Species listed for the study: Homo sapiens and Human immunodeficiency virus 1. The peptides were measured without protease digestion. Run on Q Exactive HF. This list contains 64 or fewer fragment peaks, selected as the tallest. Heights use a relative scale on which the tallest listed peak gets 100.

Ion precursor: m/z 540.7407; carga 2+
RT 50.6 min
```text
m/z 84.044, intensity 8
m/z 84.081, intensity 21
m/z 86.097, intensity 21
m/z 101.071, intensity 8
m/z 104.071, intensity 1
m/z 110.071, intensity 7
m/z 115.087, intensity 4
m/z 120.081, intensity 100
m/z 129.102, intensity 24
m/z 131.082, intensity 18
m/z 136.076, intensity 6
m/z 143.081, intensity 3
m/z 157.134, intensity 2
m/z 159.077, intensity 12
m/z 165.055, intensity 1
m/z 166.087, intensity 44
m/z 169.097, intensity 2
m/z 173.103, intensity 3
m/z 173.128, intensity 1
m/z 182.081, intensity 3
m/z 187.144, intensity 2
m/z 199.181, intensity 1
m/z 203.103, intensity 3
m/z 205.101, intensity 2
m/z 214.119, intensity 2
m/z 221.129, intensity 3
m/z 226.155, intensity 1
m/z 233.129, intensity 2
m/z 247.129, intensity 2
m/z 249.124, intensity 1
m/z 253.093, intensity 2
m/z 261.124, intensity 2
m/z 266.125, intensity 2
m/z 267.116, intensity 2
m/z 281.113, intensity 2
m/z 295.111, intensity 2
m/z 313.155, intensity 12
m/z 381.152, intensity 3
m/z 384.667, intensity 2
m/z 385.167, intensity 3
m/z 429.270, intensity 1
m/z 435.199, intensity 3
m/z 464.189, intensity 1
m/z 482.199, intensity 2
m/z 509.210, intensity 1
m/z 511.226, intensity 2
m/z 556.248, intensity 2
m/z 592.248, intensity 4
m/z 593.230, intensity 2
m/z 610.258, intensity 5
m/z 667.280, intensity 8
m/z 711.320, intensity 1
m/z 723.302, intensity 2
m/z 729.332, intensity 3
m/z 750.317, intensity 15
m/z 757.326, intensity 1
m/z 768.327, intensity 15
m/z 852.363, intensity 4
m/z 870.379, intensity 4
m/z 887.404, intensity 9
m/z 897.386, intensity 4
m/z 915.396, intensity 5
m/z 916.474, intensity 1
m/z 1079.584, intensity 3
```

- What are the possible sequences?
  SAQDHQTFF - 99%

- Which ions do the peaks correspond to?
  imm. Q-NH3 (84.044); imm. Q (101.071); imm. H (110.071); imm. F (120.081); a2 (131.082); b2 (159.077); y1 (166.087); int TF-CO (221.129); int TF (249.124); int DH (253.093); int HQ (266.125); y2 (313.155); int QDH (381.152); b7++ (384.667); int DHQT (482.199); int QDHQ (509.210); b6 (667.280); b7-H2O (750.317); b7 (768.327); a8 (887.404); b8-H2O (897.386); b8 (915.396)

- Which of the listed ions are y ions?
  y1 and y2.

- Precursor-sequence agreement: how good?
  The expected m/z is 540.7409, making the error -0.3 ppm.

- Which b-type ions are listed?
  b2, b6, b7 and b8.